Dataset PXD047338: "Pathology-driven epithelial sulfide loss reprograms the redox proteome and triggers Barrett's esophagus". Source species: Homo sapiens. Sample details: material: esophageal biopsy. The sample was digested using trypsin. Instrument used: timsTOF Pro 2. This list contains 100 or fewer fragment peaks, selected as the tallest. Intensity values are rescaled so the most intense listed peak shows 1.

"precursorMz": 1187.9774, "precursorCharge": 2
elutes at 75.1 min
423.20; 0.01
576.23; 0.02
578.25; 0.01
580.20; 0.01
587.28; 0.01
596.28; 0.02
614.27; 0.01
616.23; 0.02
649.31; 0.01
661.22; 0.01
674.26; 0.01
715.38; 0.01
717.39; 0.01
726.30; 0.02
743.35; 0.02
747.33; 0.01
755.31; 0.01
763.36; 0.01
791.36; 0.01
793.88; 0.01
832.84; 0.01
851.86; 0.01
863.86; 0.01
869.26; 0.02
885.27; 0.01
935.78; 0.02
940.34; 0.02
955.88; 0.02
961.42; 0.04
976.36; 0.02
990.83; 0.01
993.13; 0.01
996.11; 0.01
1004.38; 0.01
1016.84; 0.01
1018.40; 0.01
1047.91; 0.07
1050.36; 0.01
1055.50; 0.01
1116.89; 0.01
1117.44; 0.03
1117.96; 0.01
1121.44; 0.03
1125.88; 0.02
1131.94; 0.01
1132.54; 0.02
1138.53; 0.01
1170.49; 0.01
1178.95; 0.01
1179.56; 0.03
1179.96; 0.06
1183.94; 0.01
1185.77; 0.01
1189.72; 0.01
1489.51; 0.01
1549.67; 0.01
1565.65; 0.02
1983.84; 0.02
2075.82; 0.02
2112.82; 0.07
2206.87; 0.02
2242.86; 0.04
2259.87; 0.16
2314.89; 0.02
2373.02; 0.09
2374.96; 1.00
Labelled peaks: 614.27 -> b5; 961.42 -> b8 +EFA; 955.88 -> b16++; 2112.82 -> b18 +DS; 2259.87 -> b19 +F; 726.30 -> b6-NH3; 1004.38 -> b17-H2O++; 1047.91 -> b18-H2O++; 2242.86 -> b19-NH3; 1121.44 -> b19-H2O++; 1178.95 -> precursor-H2O++; 2374.96 -> precursor
Hits:
#1 EQQDLEFAKEM(+15.99)AEDDDDSFP - fairly high, 90%
Modified residues: oxidation on M11 | Elemental formula: C99H143N23O43S | Monoisotopic mass: 2373.9431 Da | Intensity explained: 62% | Backbone bonds with an ion: 5 of 19 | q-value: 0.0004 | Protein match: 26S proteasome non-ATPase regulatory subunit 3 (PSMD3, O43242) | Residues whose order the peaks leave open: E1-L5, E6-A8, K9-D16, D17-S18